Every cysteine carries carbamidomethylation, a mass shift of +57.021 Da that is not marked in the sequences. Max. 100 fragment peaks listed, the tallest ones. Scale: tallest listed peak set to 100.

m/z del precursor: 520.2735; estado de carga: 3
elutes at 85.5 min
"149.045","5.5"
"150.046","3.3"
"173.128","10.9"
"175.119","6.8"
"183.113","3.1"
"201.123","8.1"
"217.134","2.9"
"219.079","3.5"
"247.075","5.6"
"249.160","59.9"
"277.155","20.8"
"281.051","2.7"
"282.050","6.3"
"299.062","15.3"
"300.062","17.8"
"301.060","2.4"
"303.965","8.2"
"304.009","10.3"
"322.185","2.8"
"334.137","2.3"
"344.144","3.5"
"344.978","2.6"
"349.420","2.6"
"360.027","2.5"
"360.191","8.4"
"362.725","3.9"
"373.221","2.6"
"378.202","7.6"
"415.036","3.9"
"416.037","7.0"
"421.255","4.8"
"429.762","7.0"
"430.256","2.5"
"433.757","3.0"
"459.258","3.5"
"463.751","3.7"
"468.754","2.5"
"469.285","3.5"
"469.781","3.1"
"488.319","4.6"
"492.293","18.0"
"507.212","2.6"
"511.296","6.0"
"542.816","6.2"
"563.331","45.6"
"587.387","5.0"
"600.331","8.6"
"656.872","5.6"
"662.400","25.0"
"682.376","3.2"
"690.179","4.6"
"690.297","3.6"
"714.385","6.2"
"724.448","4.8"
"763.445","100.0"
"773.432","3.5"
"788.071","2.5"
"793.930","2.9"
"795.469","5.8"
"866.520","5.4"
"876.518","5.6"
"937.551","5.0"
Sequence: MDLDFAAAHVTVLR (confidence 90%)
Modifications: none; Molecular formula: C69H111N19O20S; Precursor error: +0.8 ppm; Share of listed intensity explained: 13%; Backbone bonds with an ion: 10 of 13; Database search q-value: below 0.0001; From protein: Leucine rich repeat containing 47 (LRRC47, A0AAA9TA93); Position in protein: 640-653; Measured neutral mass: 1557.799 Da
Explained peaks: 175.119 [y1], 488.319 [y4], 587.387 [y5], 724.448 [y6], 362.725 [y6^2], 866.520 [y8], 937.551 [y9], 469.285 [y9^2], 542.816 [y10^2], 600.331 [y11^2], 656.872 [y12^2], 714.385 [y13^2], 247.075 [b2], 219.079 [a2]
Likely co-fragmented peptide: YLTVAAVFR, 2+, precursor 520.30. Ions: 277.155 [b2], 322.185 [y2], 378.202 [b3], 421.255 [y3], 492.293 [y4], 563.331 [y5], 662.400 [y6], 763.445 [y7]

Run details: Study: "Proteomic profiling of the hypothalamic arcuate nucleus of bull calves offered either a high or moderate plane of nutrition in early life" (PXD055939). The sample was sourced from Bos taurus. The peptides come from proteins digested with trypsin. Acquisition: HCD on Q Exactive HF.